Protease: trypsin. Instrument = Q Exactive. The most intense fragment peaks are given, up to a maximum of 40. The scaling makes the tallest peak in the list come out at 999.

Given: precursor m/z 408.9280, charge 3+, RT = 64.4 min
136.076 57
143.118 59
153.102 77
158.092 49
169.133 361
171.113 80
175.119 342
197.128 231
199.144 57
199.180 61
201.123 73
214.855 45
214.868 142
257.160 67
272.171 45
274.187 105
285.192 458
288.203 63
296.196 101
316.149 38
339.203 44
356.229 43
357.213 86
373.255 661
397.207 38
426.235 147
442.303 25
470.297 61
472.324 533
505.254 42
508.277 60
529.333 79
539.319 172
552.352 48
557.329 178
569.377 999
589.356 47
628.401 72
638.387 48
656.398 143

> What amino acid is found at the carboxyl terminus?
Arginine [R].

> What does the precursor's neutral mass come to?
1223.762 Da, calculated as (m/z − 1.00728) × 3.

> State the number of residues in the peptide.
Its length is 11 residues.

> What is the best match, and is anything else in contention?
KLN[+0.9840]LSVPVVVR, probability 98%

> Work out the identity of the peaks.
158.09 = y1-NH3 | 169.13 = internal-VP-CO | 175.12 = y1 | 197.13 = internal-VP | 199.14 = internal-VV | 201.12 = internal-LS | 257.16 = y2-NH3 | 274.19 = y2 | 285.19 = y5 2+ | 296.20 = internal-VPV | 316.15 = internal-N[+0.9840]LS | 339.20 = b3-H2O | 356.23 = y3-NH3 | 357.21 = b3 | 373.26 = y3 | 442.30 = a4 | 470.30 = b4 | 472.32 = y4 | 529.33 = a5 | 539.32 = b5-H2O | 552.35 = y5-NH3 | 557.33 = b5 | 569.38 = y5 | 628.40 = a6 | 638.39 = b6-H2O | 656.40 = b6